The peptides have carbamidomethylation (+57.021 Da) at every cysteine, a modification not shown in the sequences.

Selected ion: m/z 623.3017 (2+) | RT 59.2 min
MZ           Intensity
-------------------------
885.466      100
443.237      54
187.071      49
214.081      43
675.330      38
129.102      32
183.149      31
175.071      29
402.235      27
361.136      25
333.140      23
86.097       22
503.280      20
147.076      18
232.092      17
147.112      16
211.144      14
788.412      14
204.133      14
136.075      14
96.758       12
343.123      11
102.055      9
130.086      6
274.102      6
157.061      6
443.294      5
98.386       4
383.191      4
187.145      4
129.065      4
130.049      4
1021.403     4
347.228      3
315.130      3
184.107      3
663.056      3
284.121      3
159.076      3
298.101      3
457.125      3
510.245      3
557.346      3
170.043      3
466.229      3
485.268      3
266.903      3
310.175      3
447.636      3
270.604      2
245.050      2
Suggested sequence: SSGEPIGDTPSAK - near certain
Precursor mass error: +0.3 ppm; Share of listed intensity explained: 85%; Bonds covered: 8 of 12; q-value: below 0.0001; Source protein: Splicing factor 3B subunit 1 (TRIADDRAFT_54034, B3RQX5); Precursor neutral mass: 1244.589 Da; Order not shown by the fragments: G7-D8, P10-A12
Annotated peaks: 885.466 -> y9 | 443.237 -> y9++ | 187.071 -> int(GE) | 214.081 -> b3-H2O | 675.330 -> y7 | 129.102 -> y1-H2O | 183.149 -> int(PI-CO) | 175.071 -> b2 | 402.235 -> y4 | 361.136 -> b4 | 333.140 -> a4 | 86.097 -> L/I immonium | 503.280 -> y5 | 147.076 -> a2 | 232.092 -> b3 | 147.112 -> y1 | 211.144 -> int(PI) | 788.412 -> y8 | 343.123 -> b4-H2O | 102.055 -> E immonium | 130.086 -> y1-NH3 | 274.102 -> int(SGE) | 157.061 -> b2-H2O | 383.191 -> int(PIGD) | 284.121 -> int(GEP) | 159.076 -> int(SA) | 485.268 -> y5-H2O

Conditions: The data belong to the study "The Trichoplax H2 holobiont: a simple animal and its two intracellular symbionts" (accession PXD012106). Species sampled: Trichoplax sp. H2. The sample: material: whole animals. Peptides were generated by digestion with trypsin. Fragmentation: HCD; instrument: Q Exactive.